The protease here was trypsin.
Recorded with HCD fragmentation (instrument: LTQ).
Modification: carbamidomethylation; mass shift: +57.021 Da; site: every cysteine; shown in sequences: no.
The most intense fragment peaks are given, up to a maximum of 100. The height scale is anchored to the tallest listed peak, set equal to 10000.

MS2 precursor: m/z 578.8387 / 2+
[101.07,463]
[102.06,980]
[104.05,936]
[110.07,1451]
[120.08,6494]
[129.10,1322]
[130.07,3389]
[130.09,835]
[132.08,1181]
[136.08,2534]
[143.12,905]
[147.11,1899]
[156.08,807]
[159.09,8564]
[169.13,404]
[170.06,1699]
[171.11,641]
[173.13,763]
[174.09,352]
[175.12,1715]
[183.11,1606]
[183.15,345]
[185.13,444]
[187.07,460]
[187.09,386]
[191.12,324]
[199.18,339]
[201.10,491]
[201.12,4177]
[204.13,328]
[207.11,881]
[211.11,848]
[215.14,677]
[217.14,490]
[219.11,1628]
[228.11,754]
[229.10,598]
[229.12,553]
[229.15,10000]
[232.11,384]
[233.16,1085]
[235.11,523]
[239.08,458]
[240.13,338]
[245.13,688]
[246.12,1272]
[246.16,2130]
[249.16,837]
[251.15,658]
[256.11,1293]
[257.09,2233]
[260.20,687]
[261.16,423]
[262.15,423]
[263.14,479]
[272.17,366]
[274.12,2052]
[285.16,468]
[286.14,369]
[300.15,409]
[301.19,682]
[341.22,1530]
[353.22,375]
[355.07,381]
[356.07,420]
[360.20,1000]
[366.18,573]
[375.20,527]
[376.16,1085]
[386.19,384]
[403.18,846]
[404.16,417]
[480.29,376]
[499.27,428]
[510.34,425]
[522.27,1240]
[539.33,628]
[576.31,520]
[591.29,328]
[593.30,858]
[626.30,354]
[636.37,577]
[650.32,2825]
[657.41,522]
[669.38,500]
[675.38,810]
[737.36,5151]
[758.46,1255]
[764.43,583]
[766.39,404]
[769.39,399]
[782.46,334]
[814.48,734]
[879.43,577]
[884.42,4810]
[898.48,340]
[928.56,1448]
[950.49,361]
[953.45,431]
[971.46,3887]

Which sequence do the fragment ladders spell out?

The precursor is at m/z 578.8387, its charge is 2+, and its neutral mass is 1155.663 Da.

y ladder, read from the C-terminal end, beginning with water plus a proton (19.018):
y1 147.11: +128.09 = K
y2 260.20: +113.09 = L/I
y4 510.34: +250.14 = possibly H + L/I (order not shown)
y5 657.41: +147.07 = F
y6 758.46: +101.05 = T
y8 928.56: +170.10 = possibly A + V, or G + L/I (order not shown)
Whole peptide (MH+) minus the last y ion: 228.11 = possibly D + L/I, or E + V, or M + P (order not shown)

The b ladder begins at 1.007 (a proton) and is read from the N-terminus:
b2 229.12: +228.11 = possibly D + L/I, or E + V, or M + P (order not shown)
b3 286.14: +57.02 = G

b 286.14 plus y 758.46 differs from the neutral mass plus two protons by 113.08 = L/I

These steps get as far as [gap 228.11]GLTF[gap 250.14]LK, leaving the gaps open. L is written for L/I.

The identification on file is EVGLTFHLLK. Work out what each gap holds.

228.11 Da is EV, whose residues add up to 228.111.
250.14 Da is HL, whose residues add up to 250.143.
The peptide's calculated mass is 1155.665 Da.

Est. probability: 0.99
Explained peaks: 102.06 a1+, 110.07 imm(H), 120.08 imm(F), 129.10 y1-H2O+, 130.09 y1-NH3+, 147.11 y1+, 201.12 a2+, 211.11 b2-H2O+, 229.12 b2+, 260.20 y2+, 286.14 b3+, 510.34 y4+, 657.41 y5+, 758.46 y6+, 766.39 b7-H2O+, 928.56 y8+